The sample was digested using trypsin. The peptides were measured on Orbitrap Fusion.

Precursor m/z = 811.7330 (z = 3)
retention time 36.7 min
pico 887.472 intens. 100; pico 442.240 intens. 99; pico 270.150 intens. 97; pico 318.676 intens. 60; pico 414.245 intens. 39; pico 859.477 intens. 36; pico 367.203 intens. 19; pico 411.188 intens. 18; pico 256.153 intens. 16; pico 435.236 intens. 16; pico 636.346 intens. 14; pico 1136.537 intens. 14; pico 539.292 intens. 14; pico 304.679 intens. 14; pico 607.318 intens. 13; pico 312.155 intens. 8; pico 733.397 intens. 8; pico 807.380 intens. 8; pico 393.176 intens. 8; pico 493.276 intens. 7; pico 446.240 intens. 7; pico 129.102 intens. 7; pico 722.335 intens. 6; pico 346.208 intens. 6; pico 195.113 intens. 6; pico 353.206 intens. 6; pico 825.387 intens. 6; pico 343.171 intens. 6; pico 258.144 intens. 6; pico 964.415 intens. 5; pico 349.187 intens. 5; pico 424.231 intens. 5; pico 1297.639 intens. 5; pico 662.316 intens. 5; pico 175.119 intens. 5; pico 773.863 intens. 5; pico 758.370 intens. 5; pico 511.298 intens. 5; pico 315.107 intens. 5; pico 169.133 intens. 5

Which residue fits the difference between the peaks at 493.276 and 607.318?
The gap comes to 114.042. The residue that fits is asparagine (N), residue mass 114.043.

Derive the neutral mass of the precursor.
The calculation (m/z − 1.00728) × 3 returns 2432.177 Da.

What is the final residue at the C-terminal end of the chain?
Lysine, written K.

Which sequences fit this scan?
1. ERGVPPPPGPPSEPVDW[+31.9898]NFAQK (0.90)

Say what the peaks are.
{"129.102": "y(1)-H2O", "195.113": "int. PP", "258.144": "y(2)-NH3", "270.150": "b(5)^2", "312.155": "int. PVD", "318.676": "b(6)^2", "343.171": "b(3)", "346.208": "y(3)", "349.187": "int. PPPG", "367.203": "b(7)^2", "411.188": "int. PPSE", "414.245": "a(4)", "424.231": "b(4)-H2O", "435.236": "b(9)-H2O^2", "442.240": "b(4)", "446.240": "int. PPPPG", "493.276": "y(4)", "511.298": "a(5)", "539.292": "b(5)", "607.318": "y(5)", "636.346": "b(6)", "733.397": "b(7)", "773.863": "y(13)^2", "825.387": "y(6)", "859.477": "a(9)", "887.472": "b(9)", "1136.537": "y(9)"}

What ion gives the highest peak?
That peak, m/z 887.472, is b(9): the first 9 residues (ERGVPPPPG), charge 1+.